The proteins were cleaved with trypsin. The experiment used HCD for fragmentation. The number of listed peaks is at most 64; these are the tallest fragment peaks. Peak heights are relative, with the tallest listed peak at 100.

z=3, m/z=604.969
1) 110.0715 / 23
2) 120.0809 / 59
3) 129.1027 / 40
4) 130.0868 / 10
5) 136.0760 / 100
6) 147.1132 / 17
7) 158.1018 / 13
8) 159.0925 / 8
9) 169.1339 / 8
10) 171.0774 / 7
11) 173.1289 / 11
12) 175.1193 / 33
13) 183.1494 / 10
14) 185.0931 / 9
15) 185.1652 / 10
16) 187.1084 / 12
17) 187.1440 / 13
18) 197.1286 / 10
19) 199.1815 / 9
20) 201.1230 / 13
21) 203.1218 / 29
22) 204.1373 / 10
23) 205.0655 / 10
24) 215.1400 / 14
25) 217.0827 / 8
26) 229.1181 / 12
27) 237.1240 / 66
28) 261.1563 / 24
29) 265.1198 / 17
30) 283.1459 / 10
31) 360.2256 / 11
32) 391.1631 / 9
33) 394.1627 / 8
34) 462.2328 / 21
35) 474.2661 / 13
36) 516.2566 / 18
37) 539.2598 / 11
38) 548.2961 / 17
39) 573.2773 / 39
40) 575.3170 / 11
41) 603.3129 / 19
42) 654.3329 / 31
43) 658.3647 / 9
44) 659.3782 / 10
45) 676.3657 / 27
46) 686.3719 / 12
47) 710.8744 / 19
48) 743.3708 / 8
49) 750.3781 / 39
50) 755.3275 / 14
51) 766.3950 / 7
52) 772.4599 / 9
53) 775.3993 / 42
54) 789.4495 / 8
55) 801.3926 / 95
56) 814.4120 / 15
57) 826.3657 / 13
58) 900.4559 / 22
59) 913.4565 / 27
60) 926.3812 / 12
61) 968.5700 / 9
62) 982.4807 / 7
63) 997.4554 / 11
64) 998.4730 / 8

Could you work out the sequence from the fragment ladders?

The precursor appears at m/z 604.969 with charge 3+; its neutral mass is 1811.885 Da.

The y-ion series, read from the C-terminus, with a start of 19.018 (water plus a proton):
y1 147.1132: +128.0954 = K
y2 204.1373: +57.0241 = G
y3 261.1563: +57.0190 = G
y4 360.2256: +99.0693 = V
y5 474.2661: +114.0405 = N
y6 603.3129: +129.0468 = E
y7 750.3781: +147.0652 = F
y8 913.4565: +163.0784 = Y
Between the last y ion and the whole peptide (MH+): 899.44 = a stretch that the mass alone does not identify

From a start of one proton (1.007), the b ions read from the N-terminal end:
b ion 516.2566: +515.2493 = a stretch that the mass alone does not identify
b ion 573.2773: +57.0207 = G
b ion 686.3719: +113.0946 = L/I
b ion 801.3926: +115.0207 = D
b ion 900.4559: +99.0633 = V

That gives (515.2493 Da)GLDVYFENVGGK; these steps do not settle the rest. L stands for leucine or isoleucine, which have the same mass.

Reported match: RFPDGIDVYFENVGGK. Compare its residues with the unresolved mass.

- RFPD: calculated 515.249, observed 515.2493
The peptide's calculated mass is 1811.884 Da.

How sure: 0.99
Explained peaks: 136.0760: immonium Y; 801.3926: b7; 120.0809: immonium F; 129.1027: y1-H2O; 750.3781: y7; 573.2773: b5; 913.4565: y8; 261.1563: y3; 900.4559: b8; 603.3129: y6; 516.2566: b4; 147.1132: y1; 474.2661: y5; 201.1230: ID-CO internal; 686.3719: b6; 187.1084: y2-NH3; 229.1181: ID internal; 360.2256: y4; 204.1373: y2; 130.0868: y1-NH3; 391.1631: FEN internal; 658.3647: a6